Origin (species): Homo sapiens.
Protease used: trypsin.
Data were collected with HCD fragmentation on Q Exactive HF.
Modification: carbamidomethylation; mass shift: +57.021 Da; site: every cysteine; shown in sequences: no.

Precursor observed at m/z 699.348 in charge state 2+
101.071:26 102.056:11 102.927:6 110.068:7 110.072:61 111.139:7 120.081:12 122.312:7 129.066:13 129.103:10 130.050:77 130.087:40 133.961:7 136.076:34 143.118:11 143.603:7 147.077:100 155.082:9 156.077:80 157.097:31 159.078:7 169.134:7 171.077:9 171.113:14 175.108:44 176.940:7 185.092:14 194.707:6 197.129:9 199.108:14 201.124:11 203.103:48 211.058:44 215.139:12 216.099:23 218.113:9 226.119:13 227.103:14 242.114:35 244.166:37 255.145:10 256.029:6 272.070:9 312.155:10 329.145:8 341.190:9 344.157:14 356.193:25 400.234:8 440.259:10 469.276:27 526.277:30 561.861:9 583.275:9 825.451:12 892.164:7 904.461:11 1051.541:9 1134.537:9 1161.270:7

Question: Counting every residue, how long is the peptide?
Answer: Residue count: 13.

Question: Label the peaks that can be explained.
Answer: 156.077 = y1 +H, 255.145 = y2 +V, 356.193 = y3 +T, 469.276 = y4 +L, 825.451 = y7 +NEI, 1051.541 = y9 +PE, 526.277 = y9²⁺, 203.103 = b2 +TT, 185.092 = b2-H2O, 242.114 = b3-H2O, 329.145 = b4-H2O, 175.108 = a2, 583.275 = internal-PENEI, 102.056 = Imm-E, 110.072 = Imm-H

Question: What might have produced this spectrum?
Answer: TTGSPENEILTVH
Confidence in the match: high

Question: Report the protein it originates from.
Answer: Endoplasmic reticulum metallopeptidase 1 (ERMP1, Q7Z2K6), residues 126 to 138.

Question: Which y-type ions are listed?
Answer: y1, y2, y3, y4, y7 and y9.

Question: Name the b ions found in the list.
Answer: b2.